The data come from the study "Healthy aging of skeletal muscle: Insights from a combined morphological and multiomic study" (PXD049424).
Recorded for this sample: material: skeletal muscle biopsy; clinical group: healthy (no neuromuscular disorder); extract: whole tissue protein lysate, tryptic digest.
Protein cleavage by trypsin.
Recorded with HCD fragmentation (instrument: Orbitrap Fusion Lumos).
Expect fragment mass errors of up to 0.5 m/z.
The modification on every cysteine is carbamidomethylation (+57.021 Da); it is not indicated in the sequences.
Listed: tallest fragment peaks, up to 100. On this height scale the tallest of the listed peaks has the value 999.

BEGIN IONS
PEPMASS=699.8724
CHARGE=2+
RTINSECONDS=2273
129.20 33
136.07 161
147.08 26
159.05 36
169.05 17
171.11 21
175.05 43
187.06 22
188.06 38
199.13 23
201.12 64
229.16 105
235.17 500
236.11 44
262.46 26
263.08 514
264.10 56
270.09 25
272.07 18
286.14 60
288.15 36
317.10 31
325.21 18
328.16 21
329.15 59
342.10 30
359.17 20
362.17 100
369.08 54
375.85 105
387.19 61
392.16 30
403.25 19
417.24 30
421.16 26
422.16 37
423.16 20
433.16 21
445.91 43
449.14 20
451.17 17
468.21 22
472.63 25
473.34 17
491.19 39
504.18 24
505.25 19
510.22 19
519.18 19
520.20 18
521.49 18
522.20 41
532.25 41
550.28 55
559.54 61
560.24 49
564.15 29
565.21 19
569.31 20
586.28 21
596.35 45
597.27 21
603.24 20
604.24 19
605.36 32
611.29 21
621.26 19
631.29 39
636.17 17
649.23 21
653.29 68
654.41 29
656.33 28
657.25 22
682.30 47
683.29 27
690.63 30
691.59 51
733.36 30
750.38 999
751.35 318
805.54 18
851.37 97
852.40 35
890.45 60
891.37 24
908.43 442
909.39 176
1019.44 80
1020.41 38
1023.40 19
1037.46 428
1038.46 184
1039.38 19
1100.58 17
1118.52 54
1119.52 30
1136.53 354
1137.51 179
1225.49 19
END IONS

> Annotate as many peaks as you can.
175.05 y1, 272.07 y2, 329.15 y3, 596.35 y6, 653.29 y7, 750.38 y8, 375.85 y8++, 851.37 y9, 908.43 y10, 1037.46 y11, 1136.53 y12, 263.08 b2, 362.17 b3, 491.19 b4, 649.23 b6, 733.36 y8-NH3, 890.45 y10-H2O, 1019.44 y11-H2O, 1118.52 y12-H2O, 631.29 b6-H2O, 235.17 a2, 597.27 y6 M+1, 654.41 y7 M+1, 751.35 y8 M+1, 852.40 y9 M+1, 909.39 y10 M+1, 1038.46 y11 M+1, 1137.51 y12 M+1

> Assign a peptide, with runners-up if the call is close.
YVVEGTPGPGLGPR
Estimated confidence: secure

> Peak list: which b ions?
b2, b3, b4 and b6.

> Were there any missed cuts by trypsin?
None.

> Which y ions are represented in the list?
y1, y2, y3, y6, y7, y8, y9, y10, y11 and y12.